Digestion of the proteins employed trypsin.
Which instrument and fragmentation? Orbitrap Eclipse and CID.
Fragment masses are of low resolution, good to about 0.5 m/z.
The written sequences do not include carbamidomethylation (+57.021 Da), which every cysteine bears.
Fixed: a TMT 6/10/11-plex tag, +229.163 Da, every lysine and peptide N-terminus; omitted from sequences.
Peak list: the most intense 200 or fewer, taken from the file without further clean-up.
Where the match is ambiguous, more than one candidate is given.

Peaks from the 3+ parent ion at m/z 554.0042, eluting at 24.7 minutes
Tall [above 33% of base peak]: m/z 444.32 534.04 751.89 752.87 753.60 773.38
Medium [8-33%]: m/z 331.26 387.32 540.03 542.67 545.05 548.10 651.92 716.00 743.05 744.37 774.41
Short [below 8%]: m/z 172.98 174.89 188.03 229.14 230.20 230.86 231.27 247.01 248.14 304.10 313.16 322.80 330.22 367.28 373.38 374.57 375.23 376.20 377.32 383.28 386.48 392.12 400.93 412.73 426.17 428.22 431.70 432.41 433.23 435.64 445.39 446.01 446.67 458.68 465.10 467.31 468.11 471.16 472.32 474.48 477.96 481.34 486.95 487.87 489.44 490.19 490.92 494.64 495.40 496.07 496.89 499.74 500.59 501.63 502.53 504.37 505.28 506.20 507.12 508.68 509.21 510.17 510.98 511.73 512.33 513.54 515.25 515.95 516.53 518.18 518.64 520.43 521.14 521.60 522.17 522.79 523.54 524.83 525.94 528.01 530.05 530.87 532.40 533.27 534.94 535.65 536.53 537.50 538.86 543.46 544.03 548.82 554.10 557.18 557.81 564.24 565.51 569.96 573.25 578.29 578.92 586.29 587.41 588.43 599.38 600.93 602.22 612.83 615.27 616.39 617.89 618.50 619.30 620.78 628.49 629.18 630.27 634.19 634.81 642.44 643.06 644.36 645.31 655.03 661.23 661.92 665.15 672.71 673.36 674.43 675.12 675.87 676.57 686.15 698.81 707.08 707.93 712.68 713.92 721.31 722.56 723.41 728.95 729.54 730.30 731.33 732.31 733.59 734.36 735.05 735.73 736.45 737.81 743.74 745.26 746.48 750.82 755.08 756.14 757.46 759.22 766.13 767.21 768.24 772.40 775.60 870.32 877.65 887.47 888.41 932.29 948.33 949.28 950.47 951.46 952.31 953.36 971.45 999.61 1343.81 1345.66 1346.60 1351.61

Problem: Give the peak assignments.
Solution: y5^2 (444.32), b3 (773.38), precursor-H2O^3 (548.10), y3^2 (331.26), b3^2 or y4-NH3^2 (387.32), b3 isotope (774.41), b7^2 (643.06), y1 (376.20), b5 (999.61), y2 (505.28), b1 (587.41), b6^2 (578.29), y7^2 (537.50), y5 (887.47), y2 isotope (506.20), y1 isotope (377.32), b1 isotope (588.43), y5 isotope (888.41)

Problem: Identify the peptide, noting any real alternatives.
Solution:
* KGEPEREK 85%

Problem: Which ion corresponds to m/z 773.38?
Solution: m/z 773.38, ion b3, the first 3 residues (KGE), charge 1+.

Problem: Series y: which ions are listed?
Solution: y1, y2, y3, y5 and y7.